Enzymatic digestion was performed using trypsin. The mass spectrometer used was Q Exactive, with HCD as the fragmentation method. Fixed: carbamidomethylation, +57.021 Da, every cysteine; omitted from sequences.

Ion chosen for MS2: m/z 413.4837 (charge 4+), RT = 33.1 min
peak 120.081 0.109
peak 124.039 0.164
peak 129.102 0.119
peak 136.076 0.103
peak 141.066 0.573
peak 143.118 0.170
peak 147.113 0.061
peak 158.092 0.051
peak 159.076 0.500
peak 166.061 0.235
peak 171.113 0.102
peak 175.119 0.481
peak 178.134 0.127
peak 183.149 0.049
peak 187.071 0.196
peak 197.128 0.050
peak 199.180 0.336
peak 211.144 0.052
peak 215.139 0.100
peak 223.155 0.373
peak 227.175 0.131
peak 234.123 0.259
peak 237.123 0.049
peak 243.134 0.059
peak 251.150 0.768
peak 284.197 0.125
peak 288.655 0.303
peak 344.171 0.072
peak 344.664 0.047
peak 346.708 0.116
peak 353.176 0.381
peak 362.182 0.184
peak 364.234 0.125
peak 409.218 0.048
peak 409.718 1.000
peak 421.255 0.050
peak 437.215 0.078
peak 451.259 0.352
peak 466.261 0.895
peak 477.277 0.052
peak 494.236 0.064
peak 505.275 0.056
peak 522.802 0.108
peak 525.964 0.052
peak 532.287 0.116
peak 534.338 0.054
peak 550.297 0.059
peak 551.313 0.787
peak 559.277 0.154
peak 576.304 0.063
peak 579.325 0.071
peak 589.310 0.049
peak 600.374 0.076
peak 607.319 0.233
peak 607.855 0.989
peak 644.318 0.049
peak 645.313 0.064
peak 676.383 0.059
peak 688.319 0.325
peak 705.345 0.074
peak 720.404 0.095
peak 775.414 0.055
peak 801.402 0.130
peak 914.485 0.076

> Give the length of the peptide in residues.
14 amino acid residues.

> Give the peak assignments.
175.119 y1, 576.304 y4, 288.655 y4²⁺, 705.345 y5, 353.176 y5²⁺, 409.718 y6²⁺, 466.261 y7²⁺, 522.802 y8²⁺, 551.313 y9²⁺, 607.855 y10²⁺, 676.383 y11²⁺, 451.259 y11³⁺, 187.071 b2, 437.215 b4, 550.297 b5, 607.319 b6, 720.404 b7, 158.092 y1-NH3, 559.277 y4-NH3, 688.319 y5-NH3, 344.171 y5-H2O²⁺, 344.664 y5-NH3²⁺, 801.402 y6-NH3, 914.485 y7-NH3, 532.287 b5-H2O, 589.310 b6-H2O, 159.076 a2, 409.218 a4, 579.325 a6, 143.118 internal-LG-CO, 171.113 internal-LG, 199.180 internal-IL-CO, 215.139 internal-EL-CO, 223.155 internal-LH-CO, 227.175 internal-IL, 243.134 internal-EL, 251.150 internal-LH, 284.197 internal-LGI, 364.234 internal-LHL, 421.255 internal-LHLG

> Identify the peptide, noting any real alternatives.
GELHLGILIENMRR
Match probability: 99%
Alternatives: nothing close

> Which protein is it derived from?
Large ribosomal subunit assembly factor BipA (bipA, B6EGQ8), residues 366 to 379.